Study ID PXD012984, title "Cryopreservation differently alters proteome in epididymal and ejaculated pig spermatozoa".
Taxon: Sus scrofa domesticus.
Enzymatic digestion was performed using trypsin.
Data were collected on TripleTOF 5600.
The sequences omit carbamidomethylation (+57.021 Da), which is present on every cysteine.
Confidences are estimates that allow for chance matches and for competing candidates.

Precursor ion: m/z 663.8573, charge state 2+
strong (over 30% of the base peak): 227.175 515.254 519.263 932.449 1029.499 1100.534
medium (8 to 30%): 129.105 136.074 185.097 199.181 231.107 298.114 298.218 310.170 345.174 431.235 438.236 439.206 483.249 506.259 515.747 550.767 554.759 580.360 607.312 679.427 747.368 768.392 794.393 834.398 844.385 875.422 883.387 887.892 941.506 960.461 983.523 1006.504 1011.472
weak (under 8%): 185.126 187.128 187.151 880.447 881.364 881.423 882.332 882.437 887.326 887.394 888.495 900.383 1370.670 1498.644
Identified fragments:
  519.263 y4+
  747.368 y6+ +EV
  875.422 y7+ +Q
  932.449 y8+ +G
  1029.499 y9+ +P
  515.254 y9++
  1100.534 y10+ +A
  550.767 y10++
  607.312 y11++ +L
  227.175 b2+ +LL
  298.218 b3+ +A
  1011.472 y9-H2O+
  199.181 a2+
Match: LLAPGQEVWADK [firm]
PTMs: none; Molecular formula: C61H95N15O18; Calculated mass: 1325.6980 Da; Mass error: +1.6 ppm; Explained intensity: 61%; Taxon: Sus scrofa; Neutral mass: 1325.700 Da; Order not fixed by the main ion series: E7-V8, W9-K12